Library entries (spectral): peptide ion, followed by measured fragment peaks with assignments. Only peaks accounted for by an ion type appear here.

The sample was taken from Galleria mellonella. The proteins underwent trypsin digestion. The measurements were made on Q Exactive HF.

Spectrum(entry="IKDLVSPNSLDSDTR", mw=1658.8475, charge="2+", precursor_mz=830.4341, peaks={201.124: (2, "int SL"), 229.119: (8, "int DL"), 242.187: (11, "b2"), 244.129: (6, "int KD"), 276.167: (55, "y2"), 328.187: (10, "int DLV"), 339.203: (4, "b3-H2O"), 357.214: (26, "b3"), 415.217: (3, "int DLVS"), 442.302: (5, "a4"), 456.282: (12, "int KDLV"), 470.299: (8, "b4"), 478.226: (20, "y4"), 541.373: (8, "a5"), 569.367: (9, "b5"), 593.254: (5, "y5"), 656.396: (7, "b6"), 706.340: (3, "y6"), 773.890: (7, "y14++"), 793.371: (4, "y7"), 907.412: (6, "y8"), 987.444: (3, "y9-NH3"), 1004.466: (70, "y9"), 1073.485: (4, "y10-H2O"), 1074.488: (6, "y10-H2O iso1"), 1091.498: (100, "y10"), 1190.568: (37, "y11"), 1303.650: (16, "y12"), 1418.679: (35, "y13")})
Confidence in the match: 0.99